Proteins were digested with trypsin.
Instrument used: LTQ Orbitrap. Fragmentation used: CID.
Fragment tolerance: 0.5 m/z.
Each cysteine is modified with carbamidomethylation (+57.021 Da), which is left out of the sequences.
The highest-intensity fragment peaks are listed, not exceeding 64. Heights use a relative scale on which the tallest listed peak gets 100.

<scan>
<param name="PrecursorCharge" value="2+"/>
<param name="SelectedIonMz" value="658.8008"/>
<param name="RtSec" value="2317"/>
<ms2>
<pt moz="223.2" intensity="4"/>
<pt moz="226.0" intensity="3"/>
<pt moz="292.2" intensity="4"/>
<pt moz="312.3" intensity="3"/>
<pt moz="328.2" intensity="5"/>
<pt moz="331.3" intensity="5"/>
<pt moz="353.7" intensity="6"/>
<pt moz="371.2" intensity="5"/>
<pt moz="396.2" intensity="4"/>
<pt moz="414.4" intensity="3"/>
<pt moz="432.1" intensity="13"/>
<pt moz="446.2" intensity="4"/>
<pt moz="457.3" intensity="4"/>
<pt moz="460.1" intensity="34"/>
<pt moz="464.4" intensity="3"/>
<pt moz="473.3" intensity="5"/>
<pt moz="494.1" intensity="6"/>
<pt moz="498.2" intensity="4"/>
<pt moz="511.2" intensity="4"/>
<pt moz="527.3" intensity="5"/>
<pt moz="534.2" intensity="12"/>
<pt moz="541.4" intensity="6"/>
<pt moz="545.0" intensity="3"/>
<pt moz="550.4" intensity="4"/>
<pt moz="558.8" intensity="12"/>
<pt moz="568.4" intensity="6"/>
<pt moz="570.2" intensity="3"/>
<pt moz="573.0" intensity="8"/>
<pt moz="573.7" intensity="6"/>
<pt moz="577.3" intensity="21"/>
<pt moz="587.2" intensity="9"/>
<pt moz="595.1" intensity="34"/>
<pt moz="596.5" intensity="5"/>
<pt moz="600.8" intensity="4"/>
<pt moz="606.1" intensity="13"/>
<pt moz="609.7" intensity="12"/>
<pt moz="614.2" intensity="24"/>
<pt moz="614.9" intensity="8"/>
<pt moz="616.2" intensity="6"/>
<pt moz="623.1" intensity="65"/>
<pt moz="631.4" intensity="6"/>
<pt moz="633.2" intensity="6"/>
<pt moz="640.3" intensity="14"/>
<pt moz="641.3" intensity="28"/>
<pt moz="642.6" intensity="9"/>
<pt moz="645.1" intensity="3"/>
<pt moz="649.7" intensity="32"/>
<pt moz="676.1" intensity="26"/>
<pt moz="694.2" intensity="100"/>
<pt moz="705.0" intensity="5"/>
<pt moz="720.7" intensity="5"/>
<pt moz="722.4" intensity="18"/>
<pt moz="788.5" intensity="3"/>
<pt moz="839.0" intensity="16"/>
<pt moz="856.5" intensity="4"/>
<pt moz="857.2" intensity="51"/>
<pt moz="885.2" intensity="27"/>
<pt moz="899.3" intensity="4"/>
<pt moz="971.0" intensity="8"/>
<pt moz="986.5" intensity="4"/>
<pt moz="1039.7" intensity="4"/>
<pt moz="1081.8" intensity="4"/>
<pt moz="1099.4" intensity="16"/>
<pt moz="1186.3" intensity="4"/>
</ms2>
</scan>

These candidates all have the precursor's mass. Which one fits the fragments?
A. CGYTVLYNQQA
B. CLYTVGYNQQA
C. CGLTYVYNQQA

C, peptide CGLTYVYNQQA.

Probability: 0.99
Assignments:
460.1 y4
623.1 y5
722.4 y6
885.2 y7
432.1 b4
595.1 b5
694.2 b6
857.2 b7
606.1 y5-17
577.3 b5-18
676.1 b6-18
1099.4 y9 or b9
649.7 precursor-18(2+)